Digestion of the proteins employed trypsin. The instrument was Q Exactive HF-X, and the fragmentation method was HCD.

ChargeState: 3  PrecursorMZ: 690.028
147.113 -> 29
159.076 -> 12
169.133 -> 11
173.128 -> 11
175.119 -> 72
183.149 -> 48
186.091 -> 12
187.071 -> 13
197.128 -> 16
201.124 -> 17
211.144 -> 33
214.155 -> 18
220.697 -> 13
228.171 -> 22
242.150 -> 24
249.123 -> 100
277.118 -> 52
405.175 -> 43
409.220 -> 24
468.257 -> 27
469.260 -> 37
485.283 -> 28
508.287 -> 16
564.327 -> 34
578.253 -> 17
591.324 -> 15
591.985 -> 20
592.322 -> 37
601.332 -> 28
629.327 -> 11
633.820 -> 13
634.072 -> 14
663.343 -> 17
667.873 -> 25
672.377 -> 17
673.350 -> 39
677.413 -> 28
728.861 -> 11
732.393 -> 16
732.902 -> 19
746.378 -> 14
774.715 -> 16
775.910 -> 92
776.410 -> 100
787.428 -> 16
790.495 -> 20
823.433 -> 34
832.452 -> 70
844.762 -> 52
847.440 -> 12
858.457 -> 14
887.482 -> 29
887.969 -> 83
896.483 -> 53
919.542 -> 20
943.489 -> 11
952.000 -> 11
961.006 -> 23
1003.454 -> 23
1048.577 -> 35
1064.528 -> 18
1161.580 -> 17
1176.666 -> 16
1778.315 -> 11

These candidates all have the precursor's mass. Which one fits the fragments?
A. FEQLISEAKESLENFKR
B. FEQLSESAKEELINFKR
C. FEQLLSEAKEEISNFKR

Option B. Per candidate, the matched b and y ions number 8 for A, 15 for B and 8 for C.

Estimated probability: 99%
Fragment assignments:
ion	m/z
int SA	159.08
int LS-CO	173.13
y1	175.12
int LS	201.12
int QL-CO	214.16
int QL	242.15
a2	249.12
b2	277.12
b3	405.18
y4	564.33
y11 2+	667.87
y5	677.41
y12 2+	732.39
y13 2+	775.91
y13 2+ iso1	776.41
y6	790.50
y14 2+	832.45
y15-H2O 2+	887.48
y15-NH3 2+	887.97
y15 2+	896.48
y7	919.54
y16-H2O 2+	952.00
y16 2+	961.01
y8	1048.58
y9	1176.67